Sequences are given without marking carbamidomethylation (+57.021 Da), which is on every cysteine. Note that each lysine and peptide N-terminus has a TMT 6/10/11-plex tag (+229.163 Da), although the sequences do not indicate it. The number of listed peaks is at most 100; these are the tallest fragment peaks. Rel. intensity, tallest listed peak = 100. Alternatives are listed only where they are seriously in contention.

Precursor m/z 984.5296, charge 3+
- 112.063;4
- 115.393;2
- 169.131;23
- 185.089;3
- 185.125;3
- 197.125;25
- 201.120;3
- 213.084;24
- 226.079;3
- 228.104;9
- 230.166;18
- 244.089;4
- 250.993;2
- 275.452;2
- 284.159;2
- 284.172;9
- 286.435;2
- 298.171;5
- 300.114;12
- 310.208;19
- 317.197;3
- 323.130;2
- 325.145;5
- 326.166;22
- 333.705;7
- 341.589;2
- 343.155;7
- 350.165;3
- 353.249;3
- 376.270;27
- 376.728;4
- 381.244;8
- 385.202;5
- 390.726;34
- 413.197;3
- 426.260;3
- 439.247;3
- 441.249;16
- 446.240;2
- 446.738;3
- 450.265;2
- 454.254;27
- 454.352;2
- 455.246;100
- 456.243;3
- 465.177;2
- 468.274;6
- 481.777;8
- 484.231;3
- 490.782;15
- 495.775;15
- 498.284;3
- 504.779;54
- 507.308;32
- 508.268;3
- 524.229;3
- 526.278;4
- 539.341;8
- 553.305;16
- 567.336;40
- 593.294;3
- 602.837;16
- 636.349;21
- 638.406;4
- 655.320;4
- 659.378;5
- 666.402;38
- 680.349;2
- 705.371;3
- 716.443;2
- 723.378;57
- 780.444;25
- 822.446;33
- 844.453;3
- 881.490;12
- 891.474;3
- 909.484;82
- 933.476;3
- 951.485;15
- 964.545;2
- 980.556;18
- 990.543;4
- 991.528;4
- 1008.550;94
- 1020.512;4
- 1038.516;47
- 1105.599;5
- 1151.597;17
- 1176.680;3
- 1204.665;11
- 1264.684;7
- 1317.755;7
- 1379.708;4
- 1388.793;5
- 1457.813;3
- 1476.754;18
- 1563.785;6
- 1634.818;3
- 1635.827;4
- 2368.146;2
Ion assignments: 376.270: y_1 +K | 507.308: y_2 +M | 636.349: y_3 +E | 723.378: y_4 +S | 822.446: y_5 +V | 951.485: y_6 +E | 1038.516: y_7 +S | 1151.597: y_8 +L | 1264.684: y_9 +L | 1379.708: y_10 +D | 1476.754: y_11 +P | 1563.785: y_12 +S | 1634.818: y_13 +A | 317.197: b_1 +S | 454.254: b_2 +H | 567.336: b_3 +L | 284.172: b_3^2+ | 666.402: b_4 +V | 333.705: b_4^2+ | 780.444: b_5 +N | 390.726: b_5^2+ | 909.484: b_6 +E | 455.246: b_6^2+ | 1008.550: b_7 +V | 504.779: b_7^2+ | 1105.599: b_8 +P | 553.305: b_8^2+ | 1204.665: b_9 +V | 602.837: b_9^2+ | 1317.755: b_10 +L | 659.378: b_10^2+ | 1388.793: b_11 +A | 844.453: b_14^2+ +SPD | 705.371: y_4-H2O | 933.476: y_6-H2O | 1020.512: y_7-H2O | 891.474: b_6-H2O | 446.240: b_6-H2O^2+ | 990.543: b_7-H2O | 991.528: b_7-NH3 | 495.775: b_7-H2O^2+ | 1457.813: b_12-H2O | 426.260: a_2 | 539.341: a_3 | 638.406: a_4 | 881.490: a_6 | 980.556: a_7 | 1176.680: a_9 | 169.131: int VP-CO | 185.089: int SP | 185.125: int LA | 197.125: int VP | 201.120: int LS | 213.084: int PD | 226.079: int NE-H2O | 244.089: int NE | 300.114: int SPD | 310.208: int PVL | 325.145: int VNE-H2O | 326.166: int EVP | 343.155: int VNE | 381.244: int PVLA | 413.197: int SPDL | 439.247: int PDLL | 468.274: int PVLAS | 526.278: int PDLLS | 655.320: int PDLLSE | 230.166: tag ion | 446.738: b_6-H2O^2+ M+1 | 1635.827: y_13 M+1
Suggested sequence: SHLVNEVPVLASPDLLSEVSEMK
P(correct): 99%
Modifications: only the fixed ones
Chemical formula: C125[13C]8H221N29[15N]2O41S
Explained intensity: 91%
Backbone bonds with an ion: 22 of 22
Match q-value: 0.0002
Species: Mus musculus
Order taken from the database: none

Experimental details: The origin of the sample is Mus musculus. Recorded for this sample: run type: fraction series; material: striatum; mixed conditions: vehicle + L-dopa and sitagliptin + L-dopa; fraction: fraction 03. The protease here was trypsin. Fragmentation by HCD; spectra measured on Orbitrap Exploris 240.